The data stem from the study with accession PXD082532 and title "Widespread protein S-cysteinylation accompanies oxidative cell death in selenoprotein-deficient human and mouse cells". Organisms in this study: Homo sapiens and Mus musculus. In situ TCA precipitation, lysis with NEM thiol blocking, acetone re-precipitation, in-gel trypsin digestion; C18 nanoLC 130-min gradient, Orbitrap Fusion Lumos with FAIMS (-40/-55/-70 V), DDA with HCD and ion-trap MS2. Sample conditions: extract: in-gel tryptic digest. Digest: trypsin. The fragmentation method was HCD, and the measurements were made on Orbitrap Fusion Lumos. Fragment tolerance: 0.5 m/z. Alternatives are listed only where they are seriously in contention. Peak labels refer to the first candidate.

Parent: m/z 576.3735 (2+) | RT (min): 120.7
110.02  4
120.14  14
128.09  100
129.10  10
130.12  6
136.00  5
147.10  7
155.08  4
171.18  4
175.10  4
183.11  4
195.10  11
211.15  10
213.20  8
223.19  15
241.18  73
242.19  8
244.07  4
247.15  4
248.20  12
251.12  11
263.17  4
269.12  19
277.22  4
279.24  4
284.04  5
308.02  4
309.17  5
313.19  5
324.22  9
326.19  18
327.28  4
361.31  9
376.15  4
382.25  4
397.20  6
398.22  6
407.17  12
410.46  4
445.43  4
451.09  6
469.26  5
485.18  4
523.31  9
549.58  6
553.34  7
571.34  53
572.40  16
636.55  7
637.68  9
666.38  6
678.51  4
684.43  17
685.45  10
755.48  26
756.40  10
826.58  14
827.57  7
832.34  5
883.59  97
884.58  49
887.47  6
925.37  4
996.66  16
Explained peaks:
147.10 y1 +K
248.20 y2 +T
361.31 y3 +L
571.34 y5 +PL
684.43 y6 +L
755.48 y7 +A
826.58 y8 +A
883.59 y9 +G
996.66 y10 +L
269.12 b2 +[Acetyl]-LL
326.19 b3 +G
397.20 b4 +A
678.51 b7 +ALP
666.38 y6-H2O
251.12 b2-H2O
128.09 a1
241.18 a2
572.40 y5 isotope
756.40 y7 isotope
827.57 y8 isotope
884.58 y9 isotope
Proposed sequence: [Acetyl]-LLGAALPLLTK
Estimated confidence: 70%
Neutral mass: 1150.732 Da